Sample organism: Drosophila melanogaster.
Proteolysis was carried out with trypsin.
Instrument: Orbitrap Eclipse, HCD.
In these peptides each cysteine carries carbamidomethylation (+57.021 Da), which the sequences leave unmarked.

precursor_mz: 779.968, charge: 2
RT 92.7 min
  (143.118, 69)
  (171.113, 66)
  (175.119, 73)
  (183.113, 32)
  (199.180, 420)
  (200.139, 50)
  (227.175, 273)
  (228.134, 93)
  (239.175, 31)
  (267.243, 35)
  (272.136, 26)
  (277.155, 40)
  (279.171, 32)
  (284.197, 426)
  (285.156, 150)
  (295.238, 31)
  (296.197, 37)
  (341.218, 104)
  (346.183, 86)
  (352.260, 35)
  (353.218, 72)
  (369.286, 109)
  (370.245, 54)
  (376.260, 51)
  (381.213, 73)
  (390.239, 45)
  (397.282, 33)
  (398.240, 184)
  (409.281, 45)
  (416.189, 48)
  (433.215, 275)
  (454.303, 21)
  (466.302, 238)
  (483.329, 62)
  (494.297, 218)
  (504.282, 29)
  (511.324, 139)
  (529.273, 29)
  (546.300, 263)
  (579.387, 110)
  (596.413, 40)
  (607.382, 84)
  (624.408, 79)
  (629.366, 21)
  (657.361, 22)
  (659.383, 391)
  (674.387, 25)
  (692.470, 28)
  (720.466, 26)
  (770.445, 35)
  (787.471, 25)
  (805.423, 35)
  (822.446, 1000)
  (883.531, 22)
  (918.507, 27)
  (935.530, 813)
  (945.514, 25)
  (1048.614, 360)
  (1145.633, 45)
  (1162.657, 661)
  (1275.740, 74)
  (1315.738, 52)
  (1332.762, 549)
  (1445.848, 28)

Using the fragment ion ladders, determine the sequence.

A precursor at m/z 779.968 with charge 2+ means a neutral mass of 1557.921 Da.

y ions, from the C-terminus, starting at water plus a proton (19.018):
y1 175.119: +156.101 = R
y3 346.183: +171.064 = maybe G + N; order not shown
y4 433.215: +87.032 = S
y5 546.300: +113.085 = L/I
y6 659.383: +113.083 = L/I
y7 822.446: +163.063 = Y
y8 935.530: +113.084 = L/I
y9 1048.614: +113.084 = L/I
y10 1162.657: +114.043 = N
y11 1275.740: +113.083 = L/I
y12 1332.762: +57.022 = G
y13 1445.848: +113.086 = L/I
Gap between the last y ion and the whole peptide (MH+): 113.08 = L/I

Start at 1.007 (a proton) and follow the b series from the N-terminus:
b2 227.175: +226.168 = maybe L/I + L/I
b3 284.197: +57.022 = G
b4 397.282: +113.085 = L/I
b5 511.324: +114.042 = N
b6 624.408: +113.084 = L/I

Sequence with mass gaps: LLGLNLLYLLS{171.064}R. Read L as L or I.

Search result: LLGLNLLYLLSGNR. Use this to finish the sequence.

171.064: GN, 171.064 by calculation
The whole peptide comes to 1557.924 Da, against 1557.921 measured.

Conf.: very strong
Annotated peaks: int. LG-CO 143.118; int. LG 171.113; y1 175.119; a2 199.180; int. LN-CO 200.139; b2 227.175; int. LN 228.134; y2-NH3 272.136; int. LY 277.155; b3 284.197; int. GLN 285.156; int. LNL 341.218; y3 346.183; a4 369.286; int. LLY 390.239; b4 397.282; int. LGLN 398.240; y4-NH3 416.189; y4 433.215; int. LNLL 454.303; a5 483.329; b5-NH3 494.297; int. NLLY 504.282; b5 511.324; y5-NH3 529.273; y5 546.300; a6 596.413; b6-NH3 607.382; b6 624.408; y11-H2O 2+ 629.366; y6 659.383; b7-NH3 720.466; y7-NH3 805.423; y7 822.446; b8-NH3 883.531; y8-NH3 918.507; y8 935.530; y9 1048.614; y10-NH3 1145.633; y10 1162.657; y11 1275.740; y12-NH3 1315.738; y12 1332.762; y13 1445.848